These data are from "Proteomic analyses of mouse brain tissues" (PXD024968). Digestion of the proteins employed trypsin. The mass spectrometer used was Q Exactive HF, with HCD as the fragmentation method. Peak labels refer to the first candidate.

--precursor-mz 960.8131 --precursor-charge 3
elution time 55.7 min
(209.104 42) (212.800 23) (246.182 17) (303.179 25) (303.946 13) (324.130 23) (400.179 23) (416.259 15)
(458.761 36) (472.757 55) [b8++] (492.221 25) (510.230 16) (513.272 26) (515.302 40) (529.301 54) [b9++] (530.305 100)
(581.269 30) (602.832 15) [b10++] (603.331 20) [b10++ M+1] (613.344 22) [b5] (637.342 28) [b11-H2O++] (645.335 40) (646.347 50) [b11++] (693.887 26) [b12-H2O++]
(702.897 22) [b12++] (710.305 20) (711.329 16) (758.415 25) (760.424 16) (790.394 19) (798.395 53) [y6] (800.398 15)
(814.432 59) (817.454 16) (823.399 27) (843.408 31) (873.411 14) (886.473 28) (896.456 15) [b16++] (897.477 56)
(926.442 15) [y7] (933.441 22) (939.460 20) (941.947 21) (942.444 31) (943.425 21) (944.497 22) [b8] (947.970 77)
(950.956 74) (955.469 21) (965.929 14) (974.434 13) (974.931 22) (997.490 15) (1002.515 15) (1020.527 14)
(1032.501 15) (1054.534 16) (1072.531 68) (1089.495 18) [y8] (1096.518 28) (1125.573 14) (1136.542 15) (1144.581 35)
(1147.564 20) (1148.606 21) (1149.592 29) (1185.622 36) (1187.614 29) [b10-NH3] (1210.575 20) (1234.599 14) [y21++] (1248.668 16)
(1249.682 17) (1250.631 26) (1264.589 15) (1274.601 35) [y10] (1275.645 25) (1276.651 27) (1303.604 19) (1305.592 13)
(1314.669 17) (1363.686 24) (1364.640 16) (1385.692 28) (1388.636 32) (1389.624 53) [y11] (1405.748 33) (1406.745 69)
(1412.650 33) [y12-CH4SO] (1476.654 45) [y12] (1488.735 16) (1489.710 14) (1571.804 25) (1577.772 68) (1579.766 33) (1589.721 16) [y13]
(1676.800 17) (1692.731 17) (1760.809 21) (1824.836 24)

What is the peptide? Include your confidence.
#1 KRQEAPPHIFSISDNAYQFM[+15.9949]LTDR, 0.99

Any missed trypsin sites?
Cleavage was missed after K1 and R2, for a total of 2.

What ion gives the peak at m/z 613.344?
m/z 613.344 is identified as b5, representing the first 5 residues (KRQEA), charge 1+.